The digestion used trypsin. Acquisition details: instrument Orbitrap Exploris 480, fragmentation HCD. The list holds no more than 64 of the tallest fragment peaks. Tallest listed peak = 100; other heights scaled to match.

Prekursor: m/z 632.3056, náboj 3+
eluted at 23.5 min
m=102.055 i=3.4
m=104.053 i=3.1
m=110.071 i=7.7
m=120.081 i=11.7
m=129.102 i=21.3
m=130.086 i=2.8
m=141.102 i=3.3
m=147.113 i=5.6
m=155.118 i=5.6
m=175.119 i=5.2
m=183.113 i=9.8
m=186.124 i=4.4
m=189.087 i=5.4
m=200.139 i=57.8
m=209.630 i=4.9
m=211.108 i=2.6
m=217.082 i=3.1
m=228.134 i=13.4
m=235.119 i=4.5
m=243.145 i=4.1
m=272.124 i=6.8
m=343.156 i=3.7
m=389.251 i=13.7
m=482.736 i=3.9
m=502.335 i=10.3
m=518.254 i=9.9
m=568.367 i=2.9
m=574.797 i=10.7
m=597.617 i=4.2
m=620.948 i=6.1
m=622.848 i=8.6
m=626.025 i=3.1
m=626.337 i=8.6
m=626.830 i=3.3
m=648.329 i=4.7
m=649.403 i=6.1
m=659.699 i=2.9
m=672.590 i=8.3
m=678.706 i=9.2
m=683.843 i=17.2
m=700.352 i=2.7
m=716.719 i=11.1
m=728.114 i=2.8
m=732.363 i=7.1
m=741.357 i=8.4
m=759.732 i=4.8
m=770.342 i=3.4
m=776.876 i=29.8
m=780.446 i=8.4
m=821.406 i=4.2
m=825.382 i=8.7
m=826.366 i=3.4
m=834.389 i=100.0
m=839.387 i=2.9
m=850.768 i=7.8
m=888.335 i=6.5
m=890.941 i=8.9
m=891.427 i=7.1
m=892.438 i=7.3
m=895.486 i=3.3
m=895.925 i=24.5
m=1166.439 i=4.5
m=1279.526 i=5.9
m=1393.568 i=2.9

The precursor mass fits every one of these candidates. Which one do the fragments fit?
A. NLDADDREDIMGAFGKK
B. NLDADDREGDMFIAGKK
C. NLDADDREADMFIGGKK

C, which is NLDADDREADMFIGGKK.

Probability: 99%
Fragment annotation: 102.055 is imm. E, 104.053 is imm. M, 120.081 is imm. F, 129.102 is y1-H2O, 130.086 is y1-NH3, 147.113 is y1, 186.124 is int. GK, 200.139 is a2, 211.108 is b2-NH3, 228.134 is b2, 243.145 is int. GGK, 389.251 is y4, 502.335 is y5, 518.254 is y14^3, 649.403 is y6, 683.843 is y12^2, 741.357 is y13^2, 776.876 is y14^2, 780.446 is y7, 825.382 is y15-H2O^2, 834.389 is y15^2, 1393.568 is b12